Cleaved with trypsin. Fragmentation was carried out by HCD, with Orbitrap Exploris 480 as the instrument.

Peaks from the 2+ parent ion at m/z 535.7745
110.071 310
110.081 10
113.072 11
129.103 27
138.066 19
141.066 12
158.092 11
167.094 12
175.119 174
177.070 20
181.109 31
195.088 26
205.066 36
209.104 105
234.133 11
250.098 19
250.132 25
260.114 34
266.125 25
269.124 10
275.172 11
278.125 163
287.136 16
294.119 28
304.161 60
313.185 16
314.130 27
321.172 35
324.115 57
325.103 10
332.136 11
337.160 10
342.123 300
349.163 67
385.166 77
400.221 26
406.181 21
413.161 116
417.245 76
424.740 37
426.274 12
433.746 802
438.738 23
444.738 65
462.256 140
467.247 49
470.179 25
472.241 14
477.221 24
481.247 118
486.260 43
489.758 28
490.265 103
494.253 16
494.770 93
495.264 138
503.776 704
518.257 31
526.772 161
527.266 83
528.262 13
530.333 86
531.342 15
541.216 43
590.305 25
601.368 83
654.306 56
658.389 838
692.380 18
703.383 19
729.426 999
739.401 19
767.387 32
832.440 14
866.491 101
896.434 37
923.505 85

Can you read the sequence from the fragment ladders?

Neutral mass 1069.534 Da (precursor m/z 535.7745, 2+).

y series (read from the C-terminus; start 19.018, water plus a proton):
y1 175.119: +156.101 = R
y2 304.161: +129.042 = E
y3 417.245: +113.084 = L/I
y4 530.333: +113.088 = L/I
y5 601.368: +71.035 = A
y6 658.389: +57.021 = G
y7 729.426: +71.037 = A
y8 866.491: +137.065 = H
y9 923.505: +57.014 = G
From the last y ion to the whole peptide (MH+): 147.04 = M(+15.99)

The b series goes from the N-terminus, and its starting value is a proton (1.007):
b2 205.066: +204.059 = maybe C + T, or G + M(+15.99); order not shown
b3 342.123: +137.057 = H
b4 413.161: +71.038 = A
b5 470.179: +57.018 = G
b6 541.216: +71.037 = A
b7 654.306: +113.090 = L/I
b8 767.387: +113.081 = L/I
b9 896.434: +129.047 = E
From the final b ion to the whole peptide (MH+ minus water): 156.10 = R

The peptide that matches is M[Oxidation]GHAGAIIER, with a calculated mass of 1069.534 Da. Caveat: nothing in these steps tells L from I.

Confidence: very strong, 99%
Fragment matches: immonium H = 110.071, b2-64 = 141.066, y1-17 = 158.092, int GH-28 = 167.094, y1 = 175.119, a2 = 177.070, int HA-28 = 181.109, int GH = 195.088, b2 = 205.066, int HA = 209.104, int GHA = 266.125, b3-64 = 278.125, y2-17 = 287.136, y2 = 304.161, int AGAI = 313.185, a3 = 314.130, b3-18 = 324.115, int HAGA = 337.160, b3 = 342.123, b4-64 = 349.163, a4 = 385.166, y3-17 = 400.221, b5-64 = 406.181, b4 = 413.161, y3 = 417.245, y8-18^2+ = 424.740, y8^2+ = 433.746, y9^2+ = 462.256, b5 = 470.179, b6-64 = 477.221, p-64^2+ = 503.776, p-18^2+ = 526.772, p-17^2+ = 527.266, y4 = 530.333, b6 = 541.216, b7-64 = 590.305, y5 = 601.368, b7 = 654.306, y6 = 658.389, y7 = 729.426, b8 = 767.387, y8 = 866.491, b9 = 896.434, y9 = 923.505